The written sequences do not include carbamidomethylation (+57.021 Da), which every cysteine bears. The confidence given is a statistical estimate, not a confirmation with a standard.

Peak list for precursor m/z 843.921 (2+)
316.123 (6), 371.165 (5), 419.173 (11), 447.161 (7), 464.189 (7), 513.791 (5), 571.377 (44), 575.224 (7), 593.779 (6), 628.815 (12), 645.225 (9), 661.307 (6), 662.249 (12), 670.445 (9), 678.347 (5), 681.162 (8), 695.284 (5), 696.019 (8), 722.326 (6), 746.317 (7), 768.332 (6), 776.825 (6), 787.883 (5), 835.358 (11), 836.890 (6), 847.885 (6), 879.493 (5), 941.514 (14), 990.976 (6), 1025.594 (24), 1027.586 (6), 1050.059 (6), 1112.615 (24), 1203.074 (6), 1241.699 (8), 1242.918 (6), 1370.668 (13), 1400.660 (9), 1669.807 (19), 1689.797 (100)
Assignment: SNNMQSPEEVPITLK [very likely, 90%]
Molecular formula: C71H119N19O26S
Matched intensity: 30%
Precursor neutral mass: 1685.827 Da
Peptide ends: one end was not made by the enzyme
Assignments: y5 571.377, y6 670.445, y9 1025.594, y10 1112.615, b3 316.123, b4 447.161, b5 575.224, b6 662.249, b6-NH3 645.225

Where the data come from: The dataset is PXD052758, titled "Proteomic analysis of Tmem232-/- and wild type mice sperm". The sample derives from Mus musculus. Conditions of this sample: material: sperm from caudal epididymis; time: 8 weeks old; multiplexed genotypes: Tmem232 knockout and wild type. Digestion was done with trypsin. What were the spectra measured on? timsTOF Pro. The software merged each recognised isotope cluster into one peak at charge 1.